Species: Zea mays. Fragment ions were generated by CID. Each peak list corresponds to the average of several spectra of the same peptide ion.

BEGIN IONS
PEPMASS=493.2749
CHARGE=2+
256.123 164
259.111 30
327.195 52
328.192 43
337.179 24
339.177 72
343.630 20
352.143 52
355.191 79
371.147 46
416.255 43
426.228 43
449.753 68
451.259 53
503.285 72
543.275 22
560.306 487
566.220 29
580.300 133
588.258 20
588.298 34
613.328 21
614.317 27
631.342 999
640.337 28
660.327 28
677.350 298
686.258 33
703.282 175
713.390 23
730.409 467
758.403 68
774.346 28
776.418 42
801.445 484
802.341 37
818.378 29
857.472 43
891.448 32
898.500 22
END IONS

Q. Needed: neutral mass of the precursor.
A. The value is 984.535 Da, the product of (m/z − 1.00728) and 2.

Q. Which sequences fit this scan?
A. SPAVAGSALGR
Conf.: firm, 99%

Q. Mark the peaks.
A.
256.123 → b3
327.195 → a4
328.192 → y3-NH3
337.179 → b4-H2O
355.191 → b4
416.255 → y4
426.228 → b5
449.753 → y10^2
503.285 → y5
543.275 → y6-NH3
560.306 → y6
613.328 → y7-H2O
614.317 → y7-NH3
631.342 → y7
730.409 → y8
801.445 → y9
898.500 → y10

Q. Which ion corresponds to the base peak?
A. m/z 631.342 represents y7, namely the last 7 residues (AGSALGR), charge 1+.